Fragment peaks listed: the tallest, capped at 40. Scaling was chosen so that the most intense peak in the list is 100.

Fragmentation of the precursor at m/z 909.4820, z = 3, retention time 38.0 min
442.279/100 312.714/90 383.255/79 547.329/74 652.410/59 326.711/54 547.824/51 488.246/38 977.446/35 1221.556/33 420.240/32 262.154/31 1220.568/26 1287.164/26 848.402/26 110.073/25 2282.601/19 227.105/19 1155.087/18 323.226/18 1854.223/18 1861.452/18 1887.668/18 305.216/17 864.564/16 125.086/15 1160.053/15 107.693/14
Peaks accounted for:
ion	m/z
y2 +SR	262.154
y4 +PE	488.246
y7 +SC[Carbamidomethyl]L	848.402
y8 +E	977.446
y11 +GSV	1220.568
b1 +[TMTpro]-H	442.279
b3 +PI	652.410
b3(2+)	326.711
b4(2+) +L	383.255
b5 +V	864.564
b7(2+) +ND	547.329
int(PE)	227.105
immonium H	110.073
intact tag	305.216
Top candidate: [TMTpro]-HPILVNDITAQGSVESC[Carbamidomethyl]LPESR
P(correct): 0.90
Modified residues: a TMTpro tag on the N-terminus and carbamidomethylation on C17
Formula: C110[13C]7H193N31[15N]2O39S
Monoisotopic mass: 2725.4030 Da
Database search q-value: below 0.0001
Observed mass: 2725.424 Da
Order taken from the database: P2-I3, N6-D7, I8-Q11, G12-V14, S16-L18, P19-E20, S21-R22

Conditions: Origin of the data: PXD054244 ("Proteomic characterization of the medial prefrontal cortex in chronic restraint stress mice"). The sample was obtained from Mus musculus. Proteolytic enzyme: trypsin. Note that the instrument was Orbitrap Fusion Lumos.